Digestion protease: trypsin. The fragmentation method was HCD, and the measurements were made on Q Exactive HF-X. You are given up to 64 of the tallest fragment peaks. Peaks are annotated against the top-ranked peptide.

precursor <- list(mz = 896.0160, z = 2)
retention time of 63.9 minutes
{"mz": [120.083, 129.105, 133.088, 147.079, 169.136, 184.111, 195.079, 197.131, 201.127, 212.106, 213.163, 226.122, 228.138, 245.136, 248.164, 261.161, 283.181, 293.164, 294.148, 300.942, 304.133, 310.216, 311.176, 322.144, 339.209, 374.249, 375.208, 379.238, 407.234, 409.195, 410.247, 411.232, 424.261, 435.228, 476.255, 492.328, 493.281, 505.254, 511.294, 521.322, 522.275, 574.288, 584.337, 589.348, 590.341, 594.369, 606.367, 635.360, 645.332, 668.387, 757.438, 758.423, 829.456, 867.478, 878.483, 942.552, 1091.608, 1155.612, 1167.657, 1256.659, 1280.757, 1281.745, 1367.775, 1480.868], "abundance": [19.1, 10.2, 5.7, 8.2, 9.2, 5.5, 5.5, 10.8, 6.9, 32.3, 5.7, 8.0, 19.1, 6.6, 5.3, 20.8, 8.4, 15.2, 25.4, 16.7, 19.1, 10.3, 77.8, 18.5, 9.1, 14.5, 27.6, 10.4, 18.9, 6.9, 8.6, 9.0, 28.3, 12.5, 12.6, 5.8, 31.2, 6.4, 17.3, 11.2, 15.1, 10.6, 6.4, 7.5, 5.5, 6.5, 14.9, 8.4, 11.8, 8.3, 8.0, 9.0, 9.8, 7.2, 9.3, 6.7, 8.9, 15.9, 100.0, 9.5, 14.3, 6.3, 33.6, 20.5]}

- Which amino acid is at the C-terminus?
  K, lysine.

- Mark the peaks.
  129.105 [y1-H2O+], 169.136 [int(PV-CO)], 184.111 [a2+], 195.079 [b2-NH3+], 197.131 [int(PV)], 201.127 [int(LS)], 212.106 [b2+], 213.163 [int(VL)], 226.122 [int(PQ)], 248.164 [y2+], 283.181 [a3+], 293.164 [b3-H2O+], 294.148 [b3-NH3+], 310.216 [int(PVL)], 311.176 [b3+], 339.209 [int(LPQ)], 407.234 [b4-NH3+], 410.247 [int(PQIA)], 411.232 [y3+], 424.261 [b4+], 493.281 [b5-H2O+], 511.294 [b5+], 584.337 [y10++], 594.369 [int(PQIALA)], 606.367 [b6-H2O+], 645.332 [y5+], 758.423 [y6+], 829.456 [y7+], 1167.657 [y10+], 1367.775 [y12+], 1480.868 [y13+]

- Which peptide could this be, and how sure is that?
  NPVLSLPQIALAYYTK
Est. probability: 99%

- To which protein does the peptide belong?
  Transcriptional regulator (CKN69_07425, A0A7Z8G5D8, Carnobacterium divergens), residues 193 to 208.

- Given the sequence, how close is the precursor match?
  Taking 896.0062 as the calculated m/z, the error equals +11.0 ppm.